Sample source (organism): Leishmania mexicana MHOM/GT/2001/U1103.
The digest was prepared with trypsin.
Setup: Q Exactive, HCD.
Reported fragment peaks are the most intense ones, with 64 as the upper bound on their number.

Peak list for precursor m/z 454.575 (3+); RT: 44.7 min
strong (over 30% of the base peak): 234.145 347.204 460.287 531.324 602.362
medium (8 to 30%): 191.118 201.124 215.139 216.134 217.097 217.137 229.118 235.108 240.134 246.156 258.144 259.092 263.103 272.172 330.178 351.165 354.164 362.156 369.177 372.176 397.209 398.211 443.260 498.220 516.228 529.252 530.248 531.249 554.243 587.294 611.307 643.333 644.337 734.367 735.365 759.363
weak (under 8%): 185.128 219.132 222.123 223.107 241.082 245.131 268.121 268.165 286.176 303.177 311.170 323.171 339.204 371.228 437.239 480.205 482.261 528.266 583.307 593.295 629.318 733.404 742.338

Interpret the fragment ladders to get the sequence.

Precursor m/z = 454.575, charge = 3+, neutral mass = 1360.703 Da.

Start at 19.018 (water plus a proton) and follow the y series from the C-terminus:
y2 246.156: +227.138 = a gap that could be A + R, or L/I + N, or Q + V
y3 347.204: +101.048 = T
y4 460.287: +113.083 = L/I
y5 531.324: +71.037 = A
y6 602.362: +71.038 = A
y7 733.404: +131.042 = M
Last y ion to MH+: 628.31 = an unassigned stretch

b ions read from the N-terminal end; the starting point is a proton (1.007):
b2 258.144: +257.137 = a gap that could be E + K, or R + T
b4 516.228: +258.084 = possibly E + E
b5 629.318: +113.090 = L/I

From these steps alone: [257.137][258.084]LMAALT[227.138]. L = Leu or Ile.

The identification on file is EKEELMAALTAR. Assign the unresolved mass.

The gap of 257.137 is EK, calculated 257.138.
The gap of 258.084 is EE, calculated 258.085.
The gap of 227.138 is AR, calculated 227.138.
Total: 1360.702 Da calculated, 1360.703 Da from the precursor.

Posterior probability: 0.99
Interpreted peaks: y6 at 602.362, y5 at 531.324, y4 at 460.287, y3 at 347.204, b2-H2O at 240.134, y3-NH3 at 330.178, b5-H2O at 611.307, int. LM-CO at 217.137, b4-H2O at 498.220, y2 at 246.156, b2 at 258.144, int. EEL at 372.176, b3-H2O at 369.177, int. EEL-H2O at 354.164, int. EE at 259.092, b4 at 516.228, y4-NH3 at 443.260, int. LT at 215.139, int. EE-H2O at 241.082, b6-H2O at 742.338, y7 at 733.404, int. AL at 185.128, int. ALT at 286.176, b5 at 629.318, int. LM at 245.131, int. ALT-H2O at 268.165